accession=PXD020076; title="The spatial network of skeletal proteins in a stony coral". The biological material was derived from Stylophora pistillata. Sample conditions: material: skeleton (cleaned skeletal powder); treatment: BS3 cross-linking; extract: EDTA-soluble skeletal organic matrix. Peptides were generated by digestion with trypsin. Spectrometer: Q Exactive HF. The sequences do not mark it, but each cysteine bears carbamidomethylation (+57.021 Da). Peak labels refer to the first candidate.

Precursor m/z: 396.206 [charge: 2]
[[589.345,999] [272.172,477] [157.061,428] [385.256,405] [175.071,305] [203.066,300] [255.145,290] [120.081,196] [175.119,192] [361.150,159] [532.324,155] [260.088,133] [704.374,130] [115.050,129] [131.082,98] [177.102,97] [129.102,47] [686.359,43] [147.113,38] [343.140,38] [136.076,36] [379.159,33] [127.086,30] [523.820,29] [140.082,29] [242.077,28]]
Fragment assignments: 175.119 y1, 272.172 y2, 385.256 y3, 532.324 y4, 589.345 y5, 704.374 y6, 203.066 b2, 260.088 b3, 255.145 y2-NH3, 686.359 y6-H2O, 242.077 b3-H2O, 175.071 a2, 120.081 imm F
First choice: SDGFIPR
ID confidence: very strong, 99%
Chemical formula: C35H54N10O11 | Share of listed intensity explained: 75% | Bonds covered: 6 of 6 | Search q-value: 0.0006 | Organism: Stylophora pistillata | Stretches of unproven order: none